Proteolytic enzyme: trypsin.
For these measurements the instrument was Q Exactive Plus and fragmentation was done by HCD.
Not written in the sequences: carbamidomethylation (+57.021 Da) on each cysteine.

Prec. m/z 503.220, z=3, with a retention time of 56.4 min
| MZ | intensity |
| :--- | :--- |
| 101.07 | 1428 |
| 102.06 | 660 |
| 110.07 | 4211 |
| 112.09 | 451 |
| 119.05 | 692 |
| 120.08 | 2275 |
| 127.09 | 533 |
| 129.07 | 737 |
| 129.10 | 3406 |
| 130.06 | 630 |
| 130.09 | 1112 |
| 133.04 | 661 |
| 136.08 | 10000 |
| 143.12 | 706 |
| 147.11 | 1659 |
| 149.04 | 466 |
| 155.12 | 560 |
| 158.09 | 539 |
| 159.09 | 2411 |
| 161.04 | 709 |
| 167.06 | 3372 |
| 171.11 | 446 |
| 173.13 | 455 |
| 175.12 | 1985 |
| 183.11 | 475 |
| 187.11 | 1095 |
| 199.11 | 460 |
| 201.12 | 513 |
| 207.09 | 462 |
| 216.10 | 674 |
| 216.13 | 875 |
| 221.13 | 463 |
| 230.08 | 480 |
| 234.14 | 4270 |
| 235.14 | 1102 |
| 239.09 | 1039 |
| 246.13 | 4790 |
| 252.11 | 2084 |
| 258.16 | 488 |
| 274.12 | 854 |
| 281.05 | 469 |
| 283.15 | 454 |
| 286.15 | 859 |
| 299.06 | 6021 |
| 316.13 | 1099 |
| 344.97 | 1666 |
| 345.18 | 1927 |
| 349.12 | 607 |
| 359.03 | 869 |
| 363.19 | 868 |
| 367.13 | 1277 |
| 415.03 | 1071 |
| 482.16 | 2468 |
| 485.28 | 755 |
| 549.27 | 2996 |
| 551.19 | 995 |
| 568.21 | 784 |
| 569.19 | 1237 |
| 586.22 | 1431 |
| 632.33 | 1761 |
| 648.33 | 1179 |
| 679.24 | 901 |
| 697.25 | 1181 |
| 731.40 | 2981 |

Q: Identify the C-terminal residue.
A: Lysine (K)

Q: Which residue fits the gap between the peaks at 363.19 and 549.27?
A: The interval measures 186.08 and matches tryptophan (W), residue mass 186.08.

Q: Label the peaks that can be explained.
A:
147.11	y(1)
234.14	y(2)
363.19	y(3)
549.27	y(4)
648.33	y(5)
252.11	b(2)
367.13	b(3)
482.16	b(4)
569.19	b(5)
697.25	b(6)
129.10	y(1)-H2O
130.09	y(1)-NH3
216.13	y(2)-H2O
345.18	y(3)-H2O
349.12	b(3)-H2O
551.19	b(5)-H2O
679.24	b(6)-H2O
230.08	int ND
258.16	int VW-CO
286.15	int VW
316.13	int WE
101.07	Q immonium
102.06	E immonium
110.07	H immonium
136.08	Y immonium
159.09	W immonium

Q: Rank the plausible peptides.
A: HNDDSQYVWESK - 99%

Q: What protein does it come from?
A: Endoplasmin homolog (HSP90-7, Q9STX5), residues 215 to 226; number of other genes with the same peptide: 3.

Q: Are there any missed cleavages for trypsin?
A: Missed cleavages: none.

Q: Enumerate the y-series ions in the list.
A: y1, y2, y3, y4 and y5.

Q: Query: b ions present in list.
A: b2, b3, b4, b5 and b6.